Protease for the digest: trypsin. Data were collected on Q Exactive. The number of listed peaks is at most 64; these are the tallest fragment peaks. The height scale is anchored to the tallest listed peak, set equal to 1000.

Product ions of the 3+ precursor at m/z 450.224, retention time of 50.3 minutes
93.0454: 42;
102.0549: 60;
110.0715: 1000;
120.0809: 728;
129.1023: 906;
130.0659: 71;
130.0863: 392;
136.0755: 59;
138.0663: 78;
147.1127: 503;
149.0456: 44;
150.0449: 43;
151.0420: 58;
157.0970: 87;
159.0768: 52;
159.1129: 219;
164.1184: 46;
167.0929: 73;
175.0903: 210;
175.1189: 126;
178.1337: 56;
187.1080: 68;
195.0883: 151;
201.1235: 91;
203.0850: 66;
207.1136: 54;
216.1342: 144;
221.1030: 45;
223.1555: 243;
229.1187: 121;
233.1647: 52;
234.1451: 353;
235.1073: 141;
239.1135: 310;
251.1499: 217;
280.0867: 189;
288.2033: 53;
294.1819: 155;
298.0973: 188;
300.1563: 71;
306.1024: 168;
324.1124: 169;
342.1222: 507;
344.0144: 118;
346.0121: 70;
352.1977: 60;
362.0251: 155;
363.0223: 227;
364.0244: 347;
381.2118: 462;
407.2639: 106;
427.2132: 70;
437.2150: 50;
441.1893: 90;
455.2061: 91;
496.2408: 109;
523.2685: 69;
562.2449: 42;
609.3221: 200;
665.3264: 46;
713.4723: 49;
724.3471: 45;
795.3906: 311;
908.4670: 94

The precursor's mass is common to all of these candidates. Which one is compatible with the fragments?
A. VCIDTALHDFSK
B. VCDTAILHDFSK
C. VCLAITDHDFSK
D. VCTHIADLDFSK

D, VCTHIADLDFSK. Count the b and y ions that match: 6 for A, 6 for B, 6 for C and 13 for D.

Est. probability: 0.99
Assignments: immonium H 110.0715 | immonium F 120.0809 | y1-H2O 129.1023 | y1-NH3 130.0863 | y1 147.1127 | a2 175.0903 | int(DL-CO) 201.1235 | b2 203.0850 | int(FS-CO) 207.1136 | y2-H2O 216.1342 | b4²⁺ 221.1030 | int(HI-CO) 223.1555 | int(DL) 229.1187 | y2 234.1451 | int(FS) 235.1073 | int(TH) 239.1135 | int(HI) 251.1499 | int(IAD) 300.1563 | int(CTH-H2O) 324.1124 | int(CTH) 342.1222 | int(THI) 352.1977 | y3 381.2118 | b8²⁺ 427.2132 | int(HIAD) 437.2150 | b4 441.1893 | int(CTHI) 455.2061 | y4 496.2408 | y9²⁺ 523.2685 | y5 609.3221 | y6 724.3471 | y7 795.3906 | y8 908.4670